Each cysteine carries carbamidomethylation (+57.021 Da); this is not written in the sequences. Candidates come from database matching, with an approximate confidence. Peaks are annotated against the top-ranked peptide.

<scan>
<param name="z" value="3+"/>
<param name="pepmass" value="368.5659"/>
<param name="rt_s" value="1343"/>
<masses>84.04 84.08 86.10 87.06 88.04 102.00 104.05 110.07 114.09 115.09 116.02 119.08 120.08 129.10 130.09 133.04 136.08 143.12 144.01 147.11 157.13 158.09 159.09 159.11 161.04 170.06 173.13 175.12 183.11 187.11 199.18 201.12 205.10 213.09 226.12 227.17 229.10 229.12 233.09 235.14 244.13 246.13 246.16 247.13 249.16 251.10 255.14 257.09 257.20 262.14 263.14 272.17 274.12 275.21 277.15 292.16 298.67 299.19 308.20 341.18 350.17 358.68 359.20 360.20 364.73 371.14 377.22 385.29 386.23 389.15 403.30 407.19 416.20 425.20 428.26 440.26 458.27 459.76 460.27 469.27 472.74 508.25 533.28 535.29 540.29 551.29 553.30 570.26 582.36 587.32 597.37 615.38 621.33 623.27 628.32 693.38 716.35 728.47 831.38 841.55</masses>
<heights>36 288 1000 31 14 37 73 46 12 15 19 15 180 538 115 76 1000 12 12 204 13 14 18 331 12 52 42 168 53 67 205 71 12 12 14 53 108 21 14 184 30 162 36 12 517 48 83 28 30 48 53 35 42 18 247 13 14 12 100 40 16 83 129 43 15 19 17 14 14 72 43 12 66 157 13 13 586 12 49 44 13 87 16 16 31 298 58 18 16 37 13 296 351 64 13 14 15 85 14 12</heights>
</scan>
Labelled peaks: [(147.11, "y1"), (275.21, "y2"), (403.30, "y3"), (615.38, "y5"), (308.20, "y5 2+"), (728.47, "y6"), (364.73, "y6 2+"), (841.55, "y7"), (263.14, "b2"), (129.10, "y1-H2O"), (130.09, "y1-NH3"), (257.20, "y2-H2O"), (385.29, "y3-H2O"), (597.37, "y5-H2O"), (299.19, "y5-H2O 2+"), (235.14, "a2"), (341.18, "int. PDK"), (84.08, "K-NH3 immonium"), (86.10, "L/I immonium"), (88.04, "D immonium"), (136.08, "Y immonium")]
Proposed peptide: VYLLPDKKK
Estimated probability: 0.99
Error: +0.8 ppm | Share of listed intensity explained: 42% | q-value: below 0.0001 | Observed mass: 1102.676 Da | Residues whose order the peaks leave open: V1-Y2, P5-D6
Probable second peptide in the scan: CLDYKYDK, charge 3, m/z 368.84; its peaks: y2 262.14, b2 274.12, b3 389.15, y3 425.20, y4 553.30, y6 831.38

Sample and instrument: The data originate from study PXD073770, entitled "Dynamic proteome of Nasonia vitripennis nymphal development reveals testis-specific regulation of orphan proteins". organism=Nasonia vitripennis. Digest: trypsin. Note that the instrument was Q Exactive HF.